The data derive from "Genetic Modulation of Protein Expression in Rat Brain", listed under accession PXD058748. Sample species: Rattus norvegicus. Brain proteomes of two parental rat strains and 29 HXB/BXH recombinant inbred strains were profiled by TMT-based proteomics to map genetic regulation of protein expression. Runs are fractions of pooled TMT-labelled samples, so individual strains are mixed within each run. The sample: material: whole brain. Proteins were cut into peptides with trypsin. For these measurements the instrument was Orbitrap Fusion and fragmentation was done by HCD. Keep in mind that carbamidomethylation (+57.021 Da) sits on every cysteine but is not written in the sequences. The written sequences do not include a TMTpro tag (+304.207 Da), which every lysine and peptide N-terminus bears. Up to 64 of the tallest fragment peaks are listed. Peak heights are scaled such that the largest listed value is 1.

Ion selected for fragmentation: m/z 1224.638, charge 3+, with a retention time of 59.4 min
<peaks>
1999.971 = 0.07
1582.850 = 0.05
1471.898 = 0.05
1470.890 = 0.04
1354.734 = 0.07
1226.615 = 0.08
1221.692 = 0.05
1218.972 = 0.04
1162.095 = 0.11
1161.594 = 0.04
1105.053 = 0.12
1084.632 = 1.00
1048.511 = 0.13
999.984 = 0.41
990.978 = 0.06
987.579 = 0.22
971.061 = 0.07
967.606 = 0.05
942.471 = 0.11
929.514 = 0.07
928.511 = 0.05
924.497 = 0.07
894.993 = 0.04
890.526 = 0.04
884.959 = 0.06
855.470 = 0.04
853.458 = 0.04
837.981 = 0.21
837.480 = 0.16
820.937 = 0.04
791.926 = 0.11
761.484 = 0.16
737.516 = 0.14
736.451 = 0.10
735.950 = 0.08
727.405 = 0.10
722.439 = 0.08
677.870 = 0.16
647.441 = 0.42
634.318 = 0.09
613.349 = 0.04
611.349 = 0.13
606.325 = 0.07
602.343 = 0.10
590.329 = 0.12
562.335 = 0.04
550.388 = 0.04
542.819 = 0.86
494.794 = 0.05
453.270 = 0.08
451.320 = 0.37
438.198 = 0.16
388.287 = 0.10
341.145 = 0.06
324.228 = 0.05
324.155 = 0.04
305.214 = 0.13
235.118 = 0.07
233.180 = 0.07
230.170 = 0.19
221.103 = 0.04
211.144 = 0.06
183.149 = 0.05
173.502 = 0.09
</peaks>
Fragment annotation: y1 +K = 451.320, y2 +V = 550.388, y3 +P = 647.441, y3 2+ = 324.228, y4 +N = 761.484, y5 +E = 890.526, y6 +P = 987.579, y7 +P = 1084.632, y7 2+ = 542.819, y8 +H = 1221.692, y8 2+ = 611.349, y12 2+ = 837.480, y13 2+ +D = 894.993, b1 +K = 737.516, b3 +TE = 967.606, b5 2+ +EE = 613.349, b6 +E = 1354.734, b6 2+ = 677.870, b7 2+ +V = 727.405, b8 +E = 1582.850, b8 2+ = 791.926, b10 2+ +GE = 884.959, b11 2+ +D = 942.471, b12 2+ +D = 999.984, b13 2+ +P = 1048.511, b14 2+ +I = 1105.053, b15 2+ +L = 1161.594, y8-H2O 2+ = 602.343, b12-H2O 2+ = 990.978, parent-NH3 3+ = 1218.972, internal PI-CO = 183.149, internal PI = 211.144, internal HP = 235.118, internal PPE = 324.155, internal PEN = 341.145, internal PPEN = 438.198, internal PILE = 453.270, internal PILEH = 590.329, internal PPENPV = 634.318, tag ion = 305.214, y12 2+ M+1 = 837.981, b15 2+ M+1 = 1162.095
Call: KTEEEEVEGEDDPILEHPPENPVK
Conf.: 99%
Modifications: only the fixed ones; Bonds covered: 20 of 23; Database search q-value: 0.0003; Measured neutral mass: 3670.892 Da